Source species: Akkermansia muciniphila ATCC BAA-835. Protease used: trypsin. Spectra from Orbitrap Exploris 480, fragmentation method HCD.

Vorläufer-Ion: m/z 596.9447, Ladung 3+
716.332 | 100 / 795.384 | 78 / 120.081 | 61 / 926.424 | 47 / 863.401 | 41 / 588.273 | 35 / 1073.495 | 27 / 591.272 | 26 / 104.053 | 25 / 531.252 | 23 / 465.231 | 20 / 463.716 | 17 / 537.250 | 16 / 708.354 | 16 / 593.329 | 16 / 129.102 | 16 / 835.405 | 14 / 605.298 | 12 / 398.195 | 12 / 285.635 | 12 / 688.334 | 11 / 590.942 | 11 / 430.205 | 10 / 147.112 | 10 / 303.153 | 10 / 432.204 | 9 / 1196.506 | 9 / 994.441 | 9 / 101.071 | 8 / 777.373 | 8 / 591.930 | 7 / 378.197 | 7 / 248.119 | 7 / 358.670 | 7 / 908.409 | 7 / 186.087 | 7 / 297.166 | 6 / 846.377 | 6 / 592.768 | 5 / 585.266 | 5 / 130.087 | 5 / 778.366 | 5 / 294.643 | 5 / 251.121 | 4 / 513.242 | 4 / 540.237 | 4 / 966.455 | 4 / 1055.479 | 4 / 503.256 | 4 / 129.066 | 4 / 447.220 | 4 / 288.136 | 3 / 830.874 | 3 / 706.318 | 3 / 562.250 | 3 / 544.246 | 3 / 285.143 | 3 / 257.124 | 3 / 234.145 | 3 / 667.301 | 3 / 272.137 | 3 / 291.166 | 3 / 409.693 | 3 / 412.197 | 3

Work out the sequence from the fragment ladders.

Precursor at m/z 596.9447 and 3+, hence neutral mass 1787.812 Da.

For the y series, read from the C-terminus and start from water plus a proton (19.018):
y1 147.112: +128.094 = K
y2 234.145: +87.033 = S
y3 291.166: +57.021 = G
y4 378.197: +87.031 = S
y5 465.231: +87.034 = S
y6 593.329: +128.098 = K
y7 708.354: +115.025 = D
y8 795.384: +87.030 = S
y9 926.424: +131.040 = M
y10 1073.495: +147.071 = F
How far from the last y ion to MH+? 715.32 = a stretch of undetermined residues

The b series is read from the N-terminus and starts from a proton (1.007):
b2 272.137: +271.130 = a gap that could be D + R
b4 430.205: +158.068 = a gap that could be A + S, or G + T
b5 531.252: +101.047 = T
b6 588.273: +57.021 = G
b7 716.332: +128.059 = Q
b8 863.401: +147.069 = F
b9 994.441: +131.040 = M
b11 1196.506: +202.065 = a gap that could be A + M, or C + V, or D + S

Putting the steps together: <gap 271.130><gap 158.068>TGQFMSDKSSGSK. This is not a full sequence.

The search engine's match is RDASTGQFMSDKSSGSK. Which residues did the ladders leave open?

RD weighs 271.128, for the gap of 271.130.
AS weighs 158.069, for the gap of 158.068.
The whole peptide comes to 1787.811 Da, against 1787.812 measured.

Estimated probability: 0.99
Peak identities: 716.332 = b7; 795.384 = y8; 120.081 = immonium F; 926.424 = y9; 863.401 = b8; 588.273 = b6; 1073.495 = y10; 591.272 = p-NH3+++; 104.053 = immonium M; 531.252 = b5; 465.231 = y5; 463.716 = y9++; 537.250 = y10++; 708.354 = y7; 593.329 = y6; 129.102 = y1-H2O; 835.405 = a8; 398.195 = y8++; 285.635 = b6-H2O++; 688.334 = a7; 590.942 = p-H2O+++; 430.205 = b4; 147.112 = y1; 432.204 = b8++; 1196.506 = b11; 994.441 = b9; 101.071 = immonium Q; 777.373 = y8-H2O; 378.197 = y4; 358.670 = b7++; 908.409 = y9-H2O; 186.087 = int GQ; 297.166 = y6++; 846.377 = b8-NH3; 592.768 = y11-NH3++; 130.087 = y1-NH3; 778.366 = y8-NH3; 294.643 = b6++; 513.242 = b5-H2O; 1055.479 = y10-H2O; 503.256 = a5; 447.220 = y5-H2O; 706.318 = b13++; 257.124 = b5-H2O++; 234.145 = y2; 272.137 = b2; 291.166 = y3; 412.197 = b4-H2O